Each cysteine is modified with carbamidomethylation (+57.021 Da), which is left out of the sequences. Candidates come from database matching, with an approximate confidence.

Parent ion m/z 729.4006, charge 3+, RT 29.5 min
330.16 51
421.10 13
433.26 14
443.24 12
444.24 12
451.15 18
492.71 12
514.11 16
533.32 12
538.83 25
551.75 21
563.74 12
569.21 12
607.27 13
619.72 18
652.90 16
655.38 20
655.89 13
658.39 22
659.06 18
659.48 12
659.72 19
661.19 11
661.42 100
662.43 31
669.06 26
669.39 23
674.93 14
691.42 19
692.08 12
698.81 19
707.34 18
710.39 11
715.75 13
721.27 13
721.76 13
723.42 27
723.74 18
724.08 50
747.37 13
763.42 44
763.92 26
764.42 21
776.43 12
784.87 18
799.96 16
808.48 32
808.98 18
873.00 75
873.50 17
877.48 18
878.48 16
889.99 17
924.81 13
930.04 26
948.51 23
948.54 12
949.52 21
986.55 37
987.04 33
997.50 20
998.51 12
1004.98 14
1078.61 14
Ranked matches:
* DVDLQGVRNIKATDLRPIY (very high)
Calculated mass: 2185.1855 Da | Error: -2.5 ppm | Matched intensity: 34% | Backbone bonds with an ion: 10 of 18 | Protein: Guanylate kinase (GUK1, Q16774) | Precursor neutral mass: 2185.180 Da | Stretches of unproven order: D1-V2, G6-N9, L15-Y19
Peak annotations:
ion	m/z
y5+	661.42
y6+	776.43
y7+	877.48
y8+	948.51
y9++	538.83
y14++	808.48
y17++	986.55
b3+	330.16
b4+	443.24
b9+	997.50
b12++	655.38
b14++	763.42
b7-NH3+	710.39
parent-H2O+++	723.74
y5+ isotope	662.43
b9+ isotope	998.51

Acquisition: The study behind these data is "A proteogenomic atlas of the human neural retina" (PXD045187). Sample origin: Homo sapiens. Conditions of this sample: material: neural retina; clinical group: healthy (no visual impairment). The digest was prepared with chymotrypsin. Measurements were performed with timsTOF Pro 2 as the instrument. Fragments were measured at unit resolution, so match them within 0.5 m/z.